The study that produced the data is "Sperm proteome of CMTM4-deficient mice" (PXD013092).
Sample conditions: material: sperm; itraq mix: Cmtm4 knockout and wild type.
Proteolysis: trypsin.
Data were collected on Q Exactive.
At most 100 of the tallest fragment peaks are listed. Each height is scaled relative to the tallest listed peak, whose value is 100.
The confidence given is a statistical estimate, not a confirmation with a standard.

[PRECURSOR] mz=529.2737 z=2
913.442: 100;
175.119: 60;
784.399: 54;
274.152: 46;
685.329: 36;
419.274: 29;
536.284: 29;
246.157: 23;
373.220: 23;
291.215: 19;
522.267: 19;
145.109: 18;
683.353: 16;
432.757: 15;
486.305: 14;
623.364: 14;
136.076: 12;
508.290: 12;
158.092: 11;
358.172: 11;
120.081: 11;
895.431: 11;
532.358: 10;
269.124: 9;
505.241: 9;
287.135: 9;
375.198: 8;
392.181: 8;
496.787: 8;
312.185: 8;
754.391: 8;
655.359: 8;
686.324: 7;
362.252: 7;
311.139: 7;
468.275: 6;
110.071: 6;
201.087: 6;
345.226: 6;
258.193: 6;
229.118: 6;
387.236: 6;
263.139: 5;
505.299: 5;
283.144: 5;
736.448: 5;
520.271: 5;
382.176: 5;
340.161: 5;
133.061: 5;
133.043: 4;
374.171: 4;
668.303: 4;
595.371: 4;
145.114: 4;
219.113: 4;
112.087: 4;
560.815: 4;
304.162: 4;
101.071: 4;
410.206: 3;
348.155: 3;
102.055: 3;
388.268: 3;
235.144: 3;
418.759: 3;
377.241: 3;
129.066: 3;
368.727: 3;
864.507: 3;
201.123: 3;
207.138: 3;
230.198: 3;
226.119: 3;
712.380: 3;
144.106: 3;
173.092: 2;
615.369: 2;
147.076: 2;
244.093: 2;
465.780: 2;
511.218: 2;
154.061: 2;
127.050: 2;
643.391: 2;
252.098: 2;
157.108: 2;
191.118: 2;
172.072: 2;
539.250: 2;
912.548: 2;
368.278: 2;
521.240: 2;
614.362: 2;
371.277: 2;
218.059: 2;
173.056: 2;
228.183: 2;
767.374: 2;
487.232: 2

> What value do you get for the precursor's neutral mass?
1056.533 Da; that is (m/z − 1.00728) times 2.

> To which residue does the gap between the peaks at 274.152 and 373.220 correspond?
Spacing 99.068 -> valine (V), residue mass 99.068.

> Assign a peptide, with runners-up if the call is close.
{"(+144.10)-EVYFAER": "99%"}

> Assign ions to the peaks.
| m/z | ion |
|---|---|
| 175.119 | y1 |
| 784.399 | y6 |
| 274.152 | b1 |
| 685.329 | y5 |
| 536.284 | b3 |
| 246.157 | a1 |
| 373.220 | b2 |
| 522.267 | y4 |
| 145.109 | whole tag |
| 683.353 | b4 |
| 136.076 | immonium Y |
| 508.290 | a3 |
| 158.092 | y1-NH3 |
| 358.172 | y3-NH3 |
| 120.081 | immonium F |
| 505.241 | y4-NH3 |
| 287.135 | y2-NH3 |
| 375.198 | y3 |
| 754.391 | b5 |
| 655.359 | a4 |
| 311.139 | int YF |
| 201.087 | int AE |
| 345.226 | a2 |
| 263.139 | int VY |
| 283.144 | int YF-CO |
| 520.271 | precursor-H2O++ |
| 382.176 | int YFA |
| 668.303 | y5-NH3 |
| 219.113 | int FA |
| 112.087 | immonium R-NH3 |
| 304.162 | y2 |
| 410.206 | int VYF |
| 348.155 | int FAE |
| 102.055 | immonium E |
| 235.144 | int VY-CO |
| 173.092 | int AE-CO |
| 511.218 | int YFAE |
| 157.108 | y1-H2O |
| 191.118 | int FA-CO |
| 767.374 | y6-NH3 |

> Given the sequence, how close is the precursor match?
The error is -3.2 ppm relative to the theoretical m/z of 529.2754.

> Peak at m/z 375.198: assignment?
m/z 375.198 represents y3, namely the last 3 residues (AER), charge 1+.

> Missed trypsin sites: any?
None present.

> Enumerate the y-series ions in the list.
y1, y2, y3, y4, y5 and y6.